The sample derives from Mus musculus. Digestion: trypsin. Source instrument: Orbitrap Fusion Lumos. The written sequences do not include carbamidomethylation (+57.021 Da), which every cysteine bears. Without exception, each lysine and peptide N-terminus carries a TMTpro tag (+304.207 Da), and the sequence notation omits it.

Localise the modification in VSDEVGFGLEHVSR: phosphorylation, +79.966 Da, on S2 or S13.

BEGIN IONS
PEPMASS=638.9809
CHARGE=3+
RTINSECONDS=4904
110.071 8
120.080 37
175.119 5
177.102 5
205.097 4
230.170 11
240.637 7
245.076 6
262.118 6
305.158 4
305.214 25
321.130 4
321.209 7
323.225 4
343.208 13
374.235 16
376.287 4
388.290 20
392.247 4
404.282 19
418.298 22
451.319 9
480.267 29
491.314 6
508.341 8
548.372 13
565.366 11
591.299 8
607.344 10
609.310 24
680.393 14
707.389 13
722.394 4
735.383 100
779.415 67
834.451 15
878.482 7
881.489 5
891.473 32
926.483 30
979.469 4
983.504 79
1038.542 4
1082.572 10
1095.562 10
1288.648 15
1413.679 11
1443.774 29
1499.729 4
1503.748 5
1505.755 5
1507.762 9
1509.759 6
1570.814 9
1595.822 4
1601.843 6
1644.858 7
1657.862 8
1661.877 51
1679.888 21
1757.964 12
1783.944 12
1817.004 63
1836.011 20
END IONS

It is on S13, making the peptide VSDEVGFGLEHVS[Phospho]R. Supporting ion data: b4 at 735.383, b5 at 834.451 and b6 at 891.473. Fit: S13, not S2.

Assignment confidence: near certain, 99%
Matched peaks:
* 110.071 = imm H
* 120.080 = imm F
* 175.119 = y1
* 177.102 = internal GF-CO
* 205.097 = internal GF
* 240.637 = y4-H3PO4++
* 245.076 = internal DE
* 262.118 = internal GFG
* 305.158 = y5-H3PO4++
* 305.214 = cleaved tag
* 343.208 = y3-H3PO4
* 376.287 = a1
* 404.282 = b1
* 480.267 = y4-H3PO4
* 491.314 = b2
* 609.310 = y5-H3PO4
* 707.389 = a4
* 722.394 = y6-H3PO4
* 735.383 = b4
* 779.415 = y7-H3PO4
* 834.451 = b5
* 891.473 = b6
* 926.483 = y8-H3PO4
* 983.504 = y9-H3PO4
* 1038.542 = b7
* 1082.572 = y10-H3PO4
* 1095.562 = b8
* 1413.679 = y13-H3PO4